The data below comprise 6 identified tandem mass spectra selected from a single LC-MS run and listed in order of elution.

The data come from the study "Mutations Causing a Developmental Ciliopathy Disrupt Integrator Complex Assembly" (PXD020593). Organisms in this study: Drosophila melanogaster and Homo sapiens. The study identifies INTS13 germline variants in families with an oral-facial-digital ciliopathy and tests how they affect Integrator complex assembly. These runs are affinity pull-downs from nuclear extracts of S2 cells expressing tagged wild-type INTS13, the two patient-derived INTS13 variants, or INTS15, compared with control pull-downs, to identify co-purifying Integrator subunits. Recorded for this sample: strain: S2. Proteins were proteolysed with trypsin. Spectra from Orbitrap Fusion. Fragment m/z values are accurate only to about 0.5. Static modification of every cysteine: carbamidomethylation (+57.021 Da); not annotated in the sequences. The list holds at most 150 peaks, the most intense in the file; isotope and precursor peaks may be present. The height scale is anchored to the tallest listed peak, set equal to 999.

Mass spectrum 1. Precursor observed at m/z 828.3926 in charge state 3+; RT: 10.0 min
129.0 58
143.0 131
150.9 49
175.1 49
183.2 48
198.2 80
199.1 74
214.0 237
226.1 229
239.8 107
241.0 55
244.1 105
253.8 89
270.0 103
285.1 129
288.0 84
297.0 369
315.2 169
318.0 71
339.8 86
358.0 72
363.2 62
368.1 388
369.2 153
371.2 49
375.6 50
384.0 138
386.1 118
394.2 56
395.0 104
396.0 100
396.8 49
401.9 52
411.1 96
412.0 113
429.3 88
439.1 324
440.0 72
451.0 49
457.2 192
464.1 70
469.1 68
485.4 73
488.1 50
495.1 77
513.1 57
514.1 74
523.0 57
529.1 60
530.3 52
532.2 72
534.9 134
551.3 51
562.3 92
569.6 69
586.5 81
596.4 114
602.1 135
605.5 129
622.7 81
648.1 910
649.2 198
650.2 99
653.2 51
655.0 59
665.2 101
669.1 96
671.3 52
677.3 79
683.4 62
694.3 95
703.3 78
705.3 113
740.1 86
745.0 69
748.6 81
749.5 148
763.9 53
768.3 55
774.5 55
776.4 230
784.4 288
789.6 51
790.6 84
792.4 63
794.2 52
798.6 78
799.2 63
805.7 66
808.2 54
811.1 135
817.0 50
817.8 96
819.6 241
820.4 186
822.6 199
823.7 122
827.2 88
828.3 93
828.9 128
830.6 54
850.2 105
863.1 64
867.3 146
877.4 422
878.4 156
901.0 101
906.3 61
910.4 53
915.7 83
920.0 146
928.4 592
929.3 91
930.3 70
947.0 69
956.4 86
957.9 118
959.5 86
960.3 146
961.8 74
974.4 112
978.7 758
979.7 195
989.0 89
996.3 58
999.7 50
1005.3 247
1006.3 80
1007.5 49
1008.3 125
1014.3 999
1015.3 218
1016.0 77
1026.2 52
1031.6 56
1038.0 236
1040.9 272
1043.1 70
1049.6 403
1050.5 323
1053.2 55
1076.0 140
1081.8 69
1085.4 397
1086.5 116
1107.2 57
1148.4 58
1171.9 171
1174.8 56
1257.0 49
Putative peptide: AAATAAATTDAASGNSNSSSKPSTSTR
Confidence: secure
Lower-ranked matches: none
Fragment matches: 175.1 is y1+, 363.2 is y3+, 464.1 is y4+, 551.3 is y5+, 648.1 is y6+, 776.4 is y7+, 705.3 is y14++, 784.4 is y16++, 877.4 is y18++, 928.4 is y19++, 978.7 is y20++, 1014.3 is y21++, 1049.6 is y22++, 1085.4 is y23++, 143.0 is b2+, 214.0 is b3+, 315.2 is b4+, 386.1 is b5+, 457.2 is b6+, 297.0 is b4-H2O+, 368.1 is b5-H2O+, 439.1 is b6-H2O+, 811.1 is b19++ or y17-H2O++, 822.6 is prec-H2O+++, 440.0 is b6-H2O+ isotope, 649.2 is y6+ isotope

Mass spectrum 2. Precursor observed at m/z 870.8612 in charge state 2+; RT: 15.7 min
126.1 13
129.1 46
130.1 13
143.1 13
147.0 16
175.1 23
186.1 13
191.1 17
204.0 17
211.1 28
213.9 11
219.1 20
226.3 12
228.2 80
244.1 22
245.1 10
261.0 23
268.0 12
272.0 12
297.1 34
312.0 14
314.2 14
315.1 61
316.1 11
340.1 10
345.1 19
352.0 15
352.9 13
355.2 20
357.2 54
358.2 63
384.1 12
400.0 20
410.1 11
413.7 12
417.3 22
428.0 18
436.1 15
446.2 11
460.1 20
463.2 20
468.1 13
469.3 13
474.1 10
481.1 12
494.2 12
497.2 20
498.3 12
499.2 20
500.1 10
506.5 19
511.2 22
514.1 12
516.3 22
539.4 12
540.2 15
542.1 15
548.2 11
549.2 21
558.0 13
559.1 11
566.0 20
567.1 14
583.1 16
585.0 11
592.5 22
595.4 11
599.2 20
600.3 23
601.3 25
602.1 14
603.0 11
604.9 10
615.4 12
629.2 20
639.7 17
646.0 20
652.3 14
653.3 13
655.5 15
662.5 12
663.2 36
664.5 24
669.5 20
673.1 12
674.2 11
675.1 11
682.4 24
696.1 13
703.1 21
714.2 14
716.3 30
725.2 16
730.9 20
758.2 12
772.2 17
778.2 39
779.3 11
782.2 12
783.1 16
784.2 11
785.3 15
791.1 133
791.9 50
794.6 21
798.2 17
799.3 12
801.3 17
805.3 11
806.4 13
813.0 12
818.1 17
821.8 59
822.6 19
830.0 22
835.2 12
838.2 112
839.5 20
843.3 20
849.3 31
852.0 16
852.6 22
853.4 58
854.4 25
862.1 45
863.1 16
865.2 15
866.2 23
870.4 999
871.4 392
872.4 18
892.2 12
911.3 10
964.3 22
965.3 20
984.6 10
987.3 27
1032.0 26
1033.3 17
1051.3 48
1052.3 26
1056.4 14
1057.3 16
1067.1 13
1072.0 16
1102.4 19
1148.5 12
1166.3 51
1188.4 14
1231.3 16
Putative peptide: LNSMEDSDADNLM(+15.99)NR
Confidence: secure
Lower-ranked matches: none
Fragment matches: 175.1 is y1+, 436.1 is y3+, 549.2 is y4+, 663.2 is y5+, 778.2 is y6+, 849.3 is y7+, 964.3 is y8+, 1051.3 is y9+, 1166.3 is y10+, 228.2 is b2+, 315.1 is b3+, 446.2 is b4+, 892.2 is b8+, 297.1 is b3-H2O+, 673.1 is b6-NH3+, 862.1 is prec-H2O++, 779.3 is y6+ isotope, 1052.3 is y9+ isotope

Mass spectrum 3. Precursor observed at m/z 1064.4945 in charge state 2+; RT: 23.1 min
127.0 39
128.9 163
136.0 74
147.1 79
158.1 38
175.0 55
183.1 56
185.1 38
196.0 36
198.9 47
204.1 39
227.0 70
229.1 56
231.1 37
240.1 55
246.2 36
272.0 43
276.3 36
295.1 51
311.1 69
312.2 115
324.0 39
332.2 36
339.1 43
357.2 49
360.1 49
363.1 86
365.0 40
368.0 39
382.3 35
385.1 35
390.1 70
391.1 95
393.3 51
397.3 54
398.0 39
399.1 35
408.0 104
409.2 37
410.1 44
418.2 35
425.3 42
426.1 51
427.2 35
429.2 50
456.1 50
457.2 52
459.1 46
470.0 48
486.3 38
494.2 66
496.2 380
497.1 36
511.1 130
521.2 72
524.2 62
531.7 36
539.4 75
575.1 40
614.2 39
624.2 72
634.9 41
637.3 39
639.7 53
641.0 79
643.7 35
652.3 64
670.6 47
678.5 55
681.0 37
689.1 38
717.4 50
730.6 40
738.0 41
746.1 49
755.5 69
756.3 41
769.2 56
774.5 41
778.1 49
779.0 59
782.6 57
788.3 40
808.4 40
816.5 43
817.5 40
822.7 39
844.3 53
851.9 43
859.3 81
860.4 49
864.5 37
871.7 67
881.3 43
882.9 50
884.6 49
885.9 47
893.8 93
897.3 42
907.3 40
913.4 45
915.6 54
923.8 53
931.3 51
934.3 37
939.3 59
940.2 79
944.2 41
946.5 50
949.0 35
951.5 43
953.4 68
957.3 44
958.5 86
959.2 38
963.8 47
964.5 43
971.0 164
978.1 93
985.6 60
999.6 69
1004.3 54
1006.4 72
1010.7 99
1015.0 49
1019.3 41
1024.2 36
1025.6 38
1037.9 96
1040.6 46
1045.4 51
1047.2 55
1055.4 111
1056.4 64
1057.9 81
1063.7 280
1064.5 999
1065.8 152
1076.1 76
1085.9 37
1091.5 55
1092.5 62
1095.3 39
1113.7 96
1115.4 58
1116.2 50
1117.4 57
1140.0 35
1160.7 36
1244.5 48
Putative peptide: SAGPILIDDEEESFEPSHR
Confidence: secure
Lower-ranked matches: none
Fragment matches: 175.0 is y1+, 312.2 is y2+, 496.2 is y4+, 859.3 is y7+, 1117.4 is y9+, 426.1 is b5+, 539.4 is b6+, 652.3 is b7+, 864.5 is b9-H2O+, 497.1 is y4+ isotope, 860.4 is y7+ isotope

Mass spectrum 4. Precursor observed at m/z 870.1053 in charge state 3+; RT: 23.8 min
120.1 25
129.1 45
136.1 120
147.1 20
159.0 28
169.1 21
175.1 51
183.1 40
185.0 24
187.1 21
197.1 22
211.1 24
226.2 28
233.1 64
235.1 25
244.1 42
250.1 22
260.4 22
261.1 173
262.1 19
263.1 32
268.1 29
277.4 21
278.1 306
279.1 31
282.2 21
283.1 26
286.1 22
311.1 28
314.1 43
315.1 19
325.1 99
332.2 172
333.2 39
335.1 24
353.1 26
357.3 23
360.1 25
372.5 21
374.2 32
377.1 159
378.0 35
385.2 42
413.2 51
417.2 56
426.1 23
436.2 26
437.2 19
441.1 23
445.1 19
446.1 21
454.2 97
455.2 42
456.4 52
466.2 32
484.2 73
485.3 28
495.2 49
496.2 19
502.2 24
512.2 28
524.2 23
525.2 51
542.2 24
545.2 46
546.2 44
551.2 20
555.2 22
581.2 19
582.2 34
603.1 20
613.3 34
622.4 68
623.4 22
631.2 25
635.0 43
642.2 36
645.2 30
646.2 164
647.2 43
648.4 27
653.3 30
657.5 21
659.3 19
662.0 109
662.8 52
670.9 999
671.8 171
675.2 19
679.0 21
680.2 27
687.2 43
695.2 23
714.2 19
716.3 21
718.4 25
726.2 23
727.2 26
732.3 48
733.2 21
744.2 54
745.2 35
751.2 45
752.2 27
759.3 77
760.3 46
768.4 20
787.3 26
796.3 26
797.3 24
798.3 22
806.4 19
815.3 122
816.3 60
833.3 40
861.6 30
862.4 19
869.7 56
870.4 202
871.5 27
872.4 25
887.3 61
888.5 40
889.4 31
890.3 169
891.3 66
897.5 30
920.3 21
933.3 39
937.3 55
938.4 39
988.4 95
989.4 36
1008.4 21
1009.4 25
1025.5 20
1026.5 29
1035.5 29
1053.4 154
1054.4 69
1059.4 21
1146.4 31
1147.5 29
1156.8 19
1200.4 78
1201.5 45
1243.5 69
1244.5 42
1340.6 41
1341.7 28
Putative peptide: M(+15.99)LAPSEVAPINEPPSATQITQNQR
Confidence: secure
Lower-ranked matches: none
Fragment matches: 175.1 is y1+, 417.2 is y3+, 545.2 is y4+, 646.2 is y5+, 759.3 is y6+, 887.3 is y7+, 988.4 is y8+, 1059.4 is y9+, 1146.4 is y10+, 1243.5 is y11+, 1340.6 is y12+, 670.9 is y12++, 261.1 is b2+, 332.2 is b3+, 645.2 is b6+, 744.2 is b7+, 815.3 is b8+, 1025.5 is b10+, 662.0 is y12-H2O++, 647.2 is y5+ isotope, 760.3 is y6+ isotope, 816.3 is b8+ isotope, 888.5 is y7+ isotope, 989.4 is y8+ isotope, 1244.5 is y11+ isotope, 1341.7 is y12+ isotope

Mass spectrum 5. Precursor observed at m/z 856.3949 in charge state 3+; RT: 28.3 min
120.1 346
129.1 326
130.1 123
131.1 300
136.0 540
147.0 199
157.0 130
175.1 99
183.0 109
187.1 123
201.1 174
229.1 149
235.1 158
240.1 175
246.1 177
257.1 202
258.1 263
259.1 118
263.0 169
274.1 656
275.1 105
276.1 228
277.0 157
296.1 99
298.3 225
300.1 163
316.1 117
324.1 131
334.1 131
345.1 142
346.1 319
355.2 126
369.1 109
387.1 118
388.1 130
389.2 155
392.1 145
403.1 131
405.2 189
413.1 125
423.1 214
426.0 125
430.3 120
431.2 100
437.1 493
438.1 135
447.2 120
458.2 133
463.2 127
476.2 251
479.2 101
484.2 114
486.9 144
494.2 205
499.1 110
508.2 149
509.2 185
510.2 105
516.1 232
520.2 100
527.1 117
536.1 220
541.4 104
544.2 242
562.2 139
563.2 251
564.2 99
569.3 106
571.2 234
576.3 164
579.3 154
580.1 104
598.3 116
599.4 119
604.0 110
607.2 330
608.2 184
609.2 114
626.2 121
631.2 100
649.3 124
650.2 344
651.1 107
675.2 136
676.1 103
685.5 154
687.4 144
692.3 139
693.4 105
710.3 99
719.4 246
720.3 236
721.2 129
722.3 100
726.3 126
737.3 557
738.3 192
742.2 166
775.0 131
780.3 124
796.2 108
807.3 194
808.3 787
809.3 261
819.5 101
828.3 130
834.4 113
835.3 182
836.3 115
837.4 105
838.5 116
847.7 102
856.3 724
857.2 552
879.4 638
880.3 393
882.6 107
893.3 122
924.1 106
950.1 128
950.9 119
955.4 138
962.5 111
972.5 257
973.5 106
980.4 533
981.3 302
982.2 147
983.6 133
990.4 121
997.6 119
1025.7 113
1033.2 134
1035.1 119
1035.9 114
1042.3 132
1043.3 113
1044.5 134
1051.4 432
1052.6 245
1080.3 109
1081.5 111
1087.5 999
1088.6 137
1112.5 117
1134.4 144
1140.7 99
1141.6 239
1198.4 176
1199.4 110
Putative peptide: LCYVALDFEQEM(+15.99)ATAASSSSLEK via the M+1 peak
Confidence: probable
Lower-ranked matches: ESDIYLSFPYQVGIMFDDANDK - outside chance
The evidence is split between these peptides.
Fragment matches, taking the likeliest candidate: 147.0 is y1+, 276.1 is y2+, 389.2 is y3+, 476.2 is y4+, 563.2 is y5+, 650.2 is y6+, 737.3 is y7+, 808.3 is y8+, 879.4 is y9+, 980.4 is y10+, 1051.4 is y11+, 1198.4 is y12+, 274.1 is b2+, 437.1 is b3+, 536.1 is b4+, 607.2 is b5+, 835.3 is b7+, 129.1 is y1-H2O+, 458.2 is y4-H2O+, 246.1 is a2+, 120.1 is Imm-F, 136.0 is Imm-Y, 438.1 is b3+ isotope, 564.2 is y5+ isotope, 651.1 is y6+ isotope, 738.3 is y7+ isotope, 809.3 is y8+ isotope, 836.3 is b7+ isotope, 880.3 is y9+ isotope, 981.3 is y10+ isotope, 1052.6 is y11+ isotope, 1199.4 is y12+ isotope

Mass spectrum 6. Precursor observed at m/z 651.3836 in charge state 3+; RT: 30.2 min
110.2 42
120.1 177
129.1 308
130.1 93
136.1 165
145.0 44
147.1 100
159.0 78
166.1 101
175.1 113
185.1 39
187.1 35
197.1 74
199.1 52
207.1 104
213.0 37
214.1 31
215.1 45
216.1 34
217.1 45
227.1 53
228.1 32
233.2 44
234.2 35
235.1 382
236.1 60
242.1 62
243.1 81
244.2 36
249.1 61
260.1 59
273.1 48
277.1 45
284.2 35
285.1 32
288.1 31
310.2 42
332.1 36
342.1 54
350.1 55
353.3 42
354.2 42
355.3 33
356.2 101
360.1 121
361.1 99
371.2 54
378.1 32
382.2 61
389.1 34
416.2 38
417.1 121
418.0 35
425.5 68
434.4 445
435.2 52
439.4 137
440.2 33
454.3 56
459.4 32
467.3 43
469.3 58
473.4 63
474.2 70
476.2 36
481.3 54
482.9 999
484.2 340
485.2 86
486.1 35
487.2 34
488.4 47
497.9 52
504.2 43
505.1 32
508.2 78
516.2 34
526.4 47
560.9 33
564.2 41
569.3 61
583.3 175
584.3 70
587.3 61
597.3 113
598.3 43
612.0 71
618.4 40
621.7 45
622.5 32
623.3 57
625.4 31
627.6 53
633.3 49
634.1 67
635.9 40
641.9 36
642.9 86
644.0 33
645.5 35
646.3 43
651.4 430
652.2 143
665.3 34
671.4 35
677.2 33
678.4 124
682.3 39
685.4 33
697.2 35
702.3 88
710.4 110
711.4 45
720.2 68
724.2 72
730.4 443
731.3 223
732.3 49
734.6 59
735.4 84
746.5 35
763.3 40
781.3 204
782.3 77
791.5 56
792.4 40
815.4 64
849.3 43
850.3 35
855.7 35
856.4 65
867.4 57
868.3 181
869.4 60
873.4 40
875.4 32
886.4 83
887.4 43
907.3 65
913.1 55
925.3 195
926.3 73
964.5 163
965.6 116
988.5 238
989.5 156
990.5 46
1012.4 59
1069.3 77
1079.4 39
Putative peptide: KLELLLYDPHFVPVLR
Confidence: secure
Lower-ranked matches: none
Fragment matches: 175.1 is y1+, 288.1 is y2+, 583.3 is y5+, 730.4 is y6+, 867.4 is y7+, 434.4 is y7++, 964.5 is y8+, 482.9 is y8++, 678.4 is y11++, 242.1 is b2+, 371.2 is b3+, 597.3 is b5+, 710.4 is b6+, 356.2 is b6++, 873.4 is b7+, 988.5 is b8+, 243.1 is b4++ or y4++, 484.2 is y4+ or b4+, 735.4 is y12++ or b12++, 120.1 is Imm-F, 136.1 is Imm-Y, 584.3 is y5+ isotope, 598.3 is b5+ isotope, 711.4 is b6+ isotope, 731.3 is y6+ isotope, 965.6 is y8+ isotope, 989.5 is b8+ isotope